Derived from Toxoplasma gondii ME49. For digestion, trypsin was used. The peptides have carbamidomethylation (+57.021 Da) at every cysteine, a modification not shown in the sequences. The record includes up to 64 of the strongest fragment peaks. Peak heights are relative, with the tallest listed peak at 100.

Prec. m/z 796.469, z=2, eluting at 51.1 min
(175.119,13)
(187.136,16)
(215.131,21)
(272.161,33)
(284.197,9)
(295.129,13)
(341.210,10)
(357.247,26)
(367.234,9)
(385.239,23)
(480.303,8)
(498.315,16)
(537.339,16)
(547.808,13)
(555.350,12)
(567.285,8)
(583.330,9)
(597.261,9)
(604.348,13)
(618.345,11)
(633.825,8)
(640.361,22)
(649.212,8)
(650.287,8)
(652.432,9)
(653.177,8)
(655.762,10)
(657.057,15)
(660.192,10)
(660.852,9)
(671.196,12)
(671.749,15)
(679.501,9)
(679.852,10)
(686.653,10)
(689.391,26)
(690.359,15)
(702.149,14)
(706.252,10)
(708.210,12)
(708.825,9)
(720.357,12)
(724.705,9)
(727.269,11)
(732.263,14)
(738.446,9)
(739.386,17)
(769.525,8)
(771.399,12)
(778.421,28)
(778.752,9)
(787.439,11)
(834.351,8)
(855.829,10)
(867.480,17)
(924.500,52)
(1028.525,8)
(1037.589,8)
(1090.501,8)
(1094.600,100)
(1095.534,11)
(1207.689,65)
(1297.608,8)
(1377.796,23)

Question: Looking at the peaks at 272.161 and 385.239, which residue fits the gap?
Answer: gap=113.078; residue=leucine or isoleucine (L/I); residue mass=113.084

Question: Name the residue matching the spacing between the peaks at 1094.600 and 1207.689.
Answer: The spacing comes out at 113.089. That corresponds to leucine or isoleucine (L/I), residue mass 113.084.

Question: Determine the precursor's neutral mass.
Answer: By the relation M = (m/z − 1.00728) × 2, M is 1590.923 Da.

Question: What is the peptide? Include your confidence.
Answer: TIGIIGLGQVGTHVAR 99%

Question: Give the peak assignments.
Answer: 175.12 y1 | 272.16 b3 | 284.20 internal-IGI | 357.25 a4 | 367.23 b4-H2O | 385.24 b4 | 537.34 b6-H2O | 547.81 y11²⁺ | 555.35 b6 | 583.33 y5 | 604.35 y12²⁺ | 867.48 y8 | 924.50 y9 | 1037.59 y10 | 1094.60 y11 | 1207.69 y12 | 1377.80 y14

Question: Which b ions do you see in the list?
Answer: b3, b4 and b6.

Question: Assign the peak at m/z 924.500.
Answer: m/z 924.500 is assigned as y9, that is, the last 9 residues (GQVGTHVAR), charge 1+.

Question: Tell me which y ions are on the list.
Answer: y1, y5, y8, y9, y10, y11, y12 and y14.